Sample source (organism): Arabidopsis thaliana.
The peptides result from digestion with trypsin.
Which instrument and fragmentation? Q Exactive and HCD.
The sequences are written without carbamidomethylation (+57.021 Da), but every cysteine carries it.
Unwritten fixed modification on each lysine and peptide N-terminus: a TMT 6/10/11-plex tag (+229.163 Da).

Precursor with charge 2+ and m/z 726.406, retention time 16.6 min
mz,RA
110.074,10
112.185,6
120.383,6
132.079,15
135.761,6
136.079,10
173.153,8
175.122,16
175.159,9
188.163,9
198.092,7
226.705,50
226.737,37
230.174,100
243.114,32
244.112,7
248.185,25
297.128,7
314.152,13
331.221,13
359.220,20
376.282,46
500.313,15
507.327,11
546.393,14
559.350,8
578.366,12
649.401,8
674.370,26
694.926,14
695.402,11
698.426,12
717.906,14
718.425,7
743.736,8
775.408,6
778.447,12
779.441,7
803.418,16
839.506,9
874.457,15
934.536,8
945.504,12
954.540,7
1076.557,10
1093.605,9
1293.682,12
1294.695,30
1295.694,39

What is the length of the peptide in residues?
9 amino acid residues.

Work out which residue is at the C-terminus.
K = lysine.

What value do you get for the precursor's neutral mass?
By the relation M = (m/z − 1.00728) × 2, M is 1450.797 Da.

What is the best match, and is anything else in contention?
* ESLDEAAMK - firm

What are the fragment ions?
230.17: whole tag
376.28: y1
674.37: b4
359.22: b1
803.42: b5
874.46: b6
717.91: parent-NH3++
331.22: a1
945.50: b7
578.37: y3
778.45: y5
507.33: y2
1076.56: y8-NH3
1093.61: y8
559.35: b3
649.40: y4
779.44: y5 iso1